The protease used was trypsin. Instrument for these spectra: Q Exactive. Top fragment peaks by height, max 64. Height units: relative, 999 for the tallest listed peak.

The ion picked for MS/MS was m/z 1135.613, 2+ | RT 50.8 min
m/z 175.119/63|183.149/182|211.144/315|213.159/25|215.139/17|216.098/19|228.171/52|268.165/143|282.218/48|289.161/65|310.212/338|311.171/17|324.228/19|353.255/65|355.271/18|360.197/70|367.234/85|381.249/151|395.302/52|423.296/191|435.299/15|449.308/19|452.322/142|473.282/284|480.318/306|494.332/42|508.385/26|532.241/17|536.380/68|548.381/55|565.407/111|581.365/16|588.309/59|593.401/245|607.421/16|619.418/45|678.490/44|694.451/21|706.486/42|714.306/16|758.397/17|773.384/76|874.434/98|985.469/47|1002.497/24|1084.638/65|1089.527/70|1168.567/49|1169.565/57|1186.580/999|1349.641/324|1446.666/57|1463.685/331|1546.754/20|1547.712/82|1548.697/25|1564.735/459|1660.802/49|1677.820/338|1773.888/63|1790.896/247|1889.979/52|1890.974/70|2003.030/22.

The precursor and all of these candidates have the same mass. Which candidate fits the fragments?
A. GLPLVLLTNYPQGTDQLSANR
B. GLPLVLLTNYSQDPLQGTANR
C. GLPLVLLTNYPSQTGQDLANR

Candidate C, GLPLVLLTNYPSQTGQDLANR. A count of matched b and y ions gives 18 for A, 17 for B and 22 for C.

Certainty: confident, 99%
Ions assigned: y1 +R = 175.12, y2 +N = 289.16, y3 +A = 360.20, y4 +L = 473.28, y5 +D = 588.31, y7 +GQ = 773.38, y8 +T = 874.43, y9 +Q = 1002.50, y10 +S = 1089.53, y11 +P = 1186.58, y12 +Y = 1349.64, y13 +N = 1463.69, y14 +T = 1564.74, y15 +L = 1677.82, y16 +L = 1790.90, y17 +V = 1889.98, b3 +GLP = 268.17, b4 +L = 381.25, b5 +V = 480.32, b6 +L = 593.40, b7 +L = 706.49, b10 +TNY = 1084.64, y9-NH3 = 985.47, y11-H2O = 1168.57, y13-NH3 = 1446.67, y14-NH3 = 1547.71, y15-NH3 = 1660.80, y16-NH3 = 1773.89, a4 = 353.26, a5 = 452.32, a6 = 565.41, a7 = 678.49, internal LP-CO = 183.15, internal LP = 211.14, internal LV = 213.16, internal LT = 215.14, internal TN = 216.10, internal PLV = 310.21, internal LPL = 324.23, internal LPLV = 423.30, internal PLVLL = 536.38, y11-H2O iso1 = 1169.57, y17 iso1 = 1890.97